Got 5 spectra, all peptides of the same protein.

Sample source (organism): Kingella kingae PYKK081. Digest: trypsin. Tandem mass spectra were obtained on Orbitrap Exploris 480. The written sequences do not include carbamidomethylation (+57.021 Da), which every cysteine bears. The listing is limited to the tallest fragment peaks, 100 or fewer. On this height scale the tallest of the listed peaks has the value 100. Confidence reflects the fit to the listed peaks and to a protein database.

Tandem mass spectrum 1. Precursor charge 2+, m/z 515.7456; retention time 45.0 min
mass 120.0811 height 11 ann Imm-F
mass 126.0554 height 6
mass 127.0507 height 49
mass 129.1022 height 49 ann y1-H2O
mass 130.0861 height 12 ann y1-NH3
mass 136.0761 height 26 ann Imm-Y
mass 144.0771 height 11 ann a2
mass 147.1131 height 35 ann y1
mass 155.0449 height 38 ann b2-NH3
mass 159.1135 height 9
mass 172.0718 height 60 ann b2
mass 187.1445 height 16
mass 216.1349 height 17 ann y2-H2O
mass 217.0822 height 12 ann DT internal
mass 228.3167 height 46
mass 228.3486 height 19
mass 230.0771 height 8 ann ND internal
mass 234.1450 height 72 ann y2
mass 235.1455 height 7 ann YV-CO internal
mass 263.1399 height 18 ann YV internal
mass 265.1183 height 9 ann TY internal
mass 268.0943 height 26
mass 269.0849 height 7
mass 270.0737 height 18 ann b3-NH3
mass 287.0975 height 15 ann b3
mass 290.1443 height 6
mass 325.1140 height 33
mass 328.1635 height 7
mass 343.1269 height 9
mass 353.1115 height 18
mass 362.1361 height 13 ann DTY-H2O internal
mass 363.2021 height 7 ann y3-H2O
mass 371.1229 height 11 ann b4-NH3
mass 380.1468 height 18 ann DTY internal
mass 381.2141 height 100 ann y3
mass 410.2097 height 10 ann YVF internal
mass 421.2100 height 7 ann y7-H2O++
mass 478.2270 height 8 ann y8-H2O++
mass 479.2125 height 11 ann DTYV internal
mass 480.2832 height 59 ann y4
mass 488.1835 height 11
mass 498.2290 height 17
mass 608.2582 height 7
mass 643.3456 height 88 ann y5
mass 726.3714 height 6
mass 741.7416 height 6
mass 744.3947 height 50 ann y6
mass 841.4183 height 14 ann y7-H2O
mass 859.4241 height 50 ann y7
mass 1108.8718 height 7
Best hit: GNDTYVFSK, 99%

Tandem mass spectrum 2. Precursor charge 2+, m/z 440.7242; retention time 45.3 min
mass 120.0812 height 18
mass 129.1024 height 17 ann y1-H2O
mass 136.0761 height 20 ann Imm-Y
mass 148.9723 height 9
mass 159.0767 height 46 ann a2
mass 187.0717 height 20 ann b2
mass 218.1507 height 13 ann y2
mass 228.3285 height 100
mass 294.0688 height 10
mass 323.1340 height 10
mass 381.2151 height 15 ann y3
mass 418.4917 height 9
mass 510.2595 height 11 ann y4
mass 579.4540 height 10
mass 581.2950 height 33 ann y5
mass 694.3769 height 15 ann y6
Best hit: DALAEYAK, 99%

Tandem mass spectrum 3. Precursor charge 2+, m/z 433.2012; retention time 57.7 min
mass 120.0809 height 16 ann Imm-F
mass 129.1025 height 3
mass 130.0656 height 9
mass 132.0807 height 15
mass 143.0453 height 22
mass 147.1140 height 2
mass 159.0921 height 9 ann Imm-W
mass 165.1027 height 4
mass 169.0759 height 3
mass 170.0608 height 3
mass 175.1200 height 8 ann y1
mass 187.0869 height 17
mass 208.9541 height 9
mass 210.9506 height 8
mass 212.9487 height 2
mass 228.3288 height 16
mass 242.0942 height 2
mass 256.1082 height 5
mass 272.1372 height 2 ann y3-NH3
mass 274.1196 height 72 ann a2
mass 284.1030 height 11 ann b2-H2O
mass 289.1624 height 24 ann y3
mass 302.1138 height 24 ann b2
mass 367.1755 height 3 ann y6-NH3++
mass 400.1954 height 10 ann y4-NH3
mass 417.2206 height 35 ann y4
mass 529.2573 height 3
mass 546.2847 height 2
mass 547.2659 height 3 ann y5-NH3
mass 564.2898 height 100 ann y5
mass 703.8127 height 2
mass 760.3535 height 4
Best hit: DWFQGGR, 99%

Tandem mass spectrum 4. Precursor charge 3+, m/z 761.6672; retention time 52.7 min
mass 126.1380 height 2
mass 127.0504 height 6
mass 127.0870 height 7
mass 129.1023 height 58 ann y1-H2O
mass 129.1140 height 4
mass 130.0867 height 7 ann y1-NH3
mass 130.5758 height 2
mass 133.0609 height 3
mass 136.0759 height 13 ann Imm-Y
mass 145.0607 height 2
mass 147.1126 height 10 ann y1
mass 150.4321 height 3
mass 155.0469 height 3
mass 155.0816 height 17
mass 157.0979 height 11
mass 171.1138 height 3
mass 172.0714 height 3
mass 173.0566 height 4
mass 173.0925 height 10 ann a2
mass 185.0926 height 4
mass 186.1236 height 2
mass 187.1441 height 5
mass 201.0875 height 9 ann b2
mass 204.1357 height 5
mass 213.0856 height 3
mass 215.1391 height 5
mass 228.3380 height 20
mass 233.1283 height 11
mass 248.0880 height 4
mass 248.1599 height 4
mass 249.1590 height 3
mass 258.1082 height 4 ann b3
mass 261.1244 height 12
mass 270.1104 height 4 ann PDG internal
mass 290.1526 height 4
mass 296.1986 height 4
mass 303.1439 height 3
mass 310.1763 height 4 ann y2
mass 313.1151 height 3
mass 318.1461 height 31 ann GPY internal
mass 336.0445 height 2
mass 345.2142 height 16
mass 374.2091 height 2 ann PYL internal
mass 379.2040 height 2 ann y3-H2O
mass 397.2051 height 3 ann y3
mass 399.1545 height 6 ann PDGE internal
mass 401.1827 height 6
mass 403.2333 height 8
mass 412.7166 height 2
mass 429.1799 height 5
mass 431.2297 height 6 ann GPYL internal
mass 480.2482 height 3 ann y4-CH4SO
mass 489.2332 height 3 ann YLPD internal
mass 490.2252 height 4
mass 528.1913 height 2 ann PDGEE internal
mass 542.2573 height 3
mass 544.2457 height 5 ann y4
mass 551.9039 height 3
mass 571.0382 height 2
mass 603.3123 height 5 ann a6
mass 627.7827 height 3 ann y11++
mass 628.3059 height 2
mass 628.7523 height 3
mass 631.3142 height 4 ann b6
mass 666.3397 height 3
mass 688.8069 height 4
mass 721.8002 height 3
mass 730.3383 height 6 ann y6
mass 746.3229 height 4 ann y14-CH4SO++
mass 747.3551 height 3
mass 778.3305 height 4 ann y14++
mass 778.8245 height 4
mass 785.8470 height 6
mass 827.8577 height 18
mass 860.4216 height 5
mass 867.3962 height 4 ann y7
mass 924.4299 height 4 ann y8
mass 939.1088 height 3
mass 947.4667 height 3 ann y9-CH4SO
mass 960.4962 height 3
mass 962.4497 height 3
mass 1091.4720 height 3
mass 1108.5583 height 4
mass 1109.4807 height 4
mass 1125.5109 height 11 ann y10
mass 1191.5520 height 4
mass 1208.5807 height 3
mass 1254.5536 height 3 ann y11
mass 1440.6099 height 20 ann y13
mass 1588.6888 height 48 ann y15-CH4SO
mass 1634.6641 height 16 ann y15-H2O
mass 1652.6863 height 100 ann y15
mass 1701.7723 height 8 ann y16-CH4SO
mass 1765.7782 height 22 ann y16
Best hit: AEGPYLPDGEENSGHSVM[Oxidation]SYK, 99%

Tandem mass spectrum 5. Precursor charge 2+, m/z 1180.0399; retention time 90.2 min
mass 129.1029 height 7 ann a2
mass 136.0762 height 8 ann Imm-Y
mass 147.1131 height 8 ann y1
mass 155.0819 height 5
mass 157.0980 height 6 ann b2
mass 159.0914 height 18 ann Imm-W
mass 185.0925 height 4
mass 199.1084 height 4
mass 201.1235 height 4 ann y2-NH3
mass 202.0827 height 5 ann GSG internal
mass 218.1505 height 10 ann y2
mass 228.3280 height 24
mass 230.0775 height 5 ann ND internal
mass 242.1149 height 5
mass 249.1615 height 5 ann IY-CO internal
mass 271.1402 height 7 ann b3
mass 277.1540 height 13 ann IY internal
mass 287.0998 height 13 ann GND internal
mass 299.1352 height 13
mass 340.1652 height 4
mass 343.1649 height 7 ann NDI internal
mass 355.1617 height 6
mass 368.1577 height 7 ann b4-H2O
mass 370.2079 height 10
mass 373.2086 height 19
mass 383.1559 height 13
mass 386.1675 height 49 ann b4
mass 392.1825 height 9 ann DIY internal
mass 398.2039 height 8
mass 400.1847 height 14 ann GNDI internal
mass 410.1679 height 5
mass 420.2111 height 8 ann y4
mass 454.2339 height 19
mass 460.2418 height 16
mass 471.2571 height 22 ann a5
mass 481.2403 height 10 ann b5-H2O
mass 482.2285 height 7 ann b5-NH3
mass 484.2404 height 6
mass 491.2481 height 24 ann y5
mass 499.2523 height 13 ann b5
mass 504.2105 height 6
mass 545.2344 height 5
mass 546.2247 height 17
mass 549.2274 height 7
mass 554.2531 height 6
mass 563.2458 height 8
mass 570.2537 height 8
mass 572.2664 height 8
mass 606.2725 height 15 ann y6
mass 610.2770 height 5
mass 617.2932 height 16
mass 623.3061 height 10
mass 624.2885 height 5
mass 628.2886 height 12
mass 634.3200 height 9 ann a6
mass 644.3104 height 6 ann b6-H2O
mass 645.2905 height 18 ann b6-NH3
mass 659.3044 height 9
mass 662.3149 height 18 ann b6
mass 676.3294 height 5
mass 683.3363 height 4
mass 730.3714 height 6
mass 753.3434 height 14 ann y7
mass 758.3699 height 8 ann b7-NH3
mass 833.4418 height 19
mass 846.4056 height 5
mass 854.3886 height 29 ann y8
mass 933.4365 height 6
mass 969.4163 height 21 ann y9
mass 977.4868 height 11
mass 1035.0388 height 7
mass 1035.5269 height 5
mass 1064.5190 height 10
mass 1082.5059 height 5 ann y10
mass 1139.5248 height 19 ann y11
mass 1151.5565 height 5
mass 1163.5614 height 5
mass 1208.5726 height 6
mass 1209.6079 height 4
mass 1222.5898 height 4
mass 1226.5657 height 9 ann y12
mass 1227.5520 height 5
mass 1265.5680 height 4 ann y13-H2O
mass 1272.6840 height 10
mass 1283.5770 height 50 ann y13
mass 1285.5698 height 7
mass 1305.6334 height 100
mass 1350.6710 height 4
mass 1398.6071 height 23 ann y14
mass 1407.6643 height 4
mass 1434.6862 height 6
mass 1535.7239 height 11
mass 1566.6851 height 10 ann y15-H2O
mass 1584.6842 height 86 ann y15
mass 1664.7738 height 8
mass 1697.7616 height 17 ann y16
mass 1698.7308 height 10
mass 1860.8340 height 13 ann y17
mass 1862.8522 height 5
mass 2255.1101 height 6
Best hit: VGNDIYIWDGSGIDTFDASDAK, 99%

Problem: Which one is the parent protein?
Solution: Serralysin (NCTC10529_01671, A0AAX2J4U5).

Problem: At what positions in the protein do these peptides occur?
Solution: DALAEYAK (555-562), AEGPYLPDGEENSGHSVMSYK (719-739), VGNDIYIWDGSGIDTFDASDAK (790-811), GNDTYVFSK (979-987), DWFQGGR (1043-1049).

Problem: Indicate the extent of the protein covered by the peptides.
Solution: In residues: 67 of 1113, or 6%.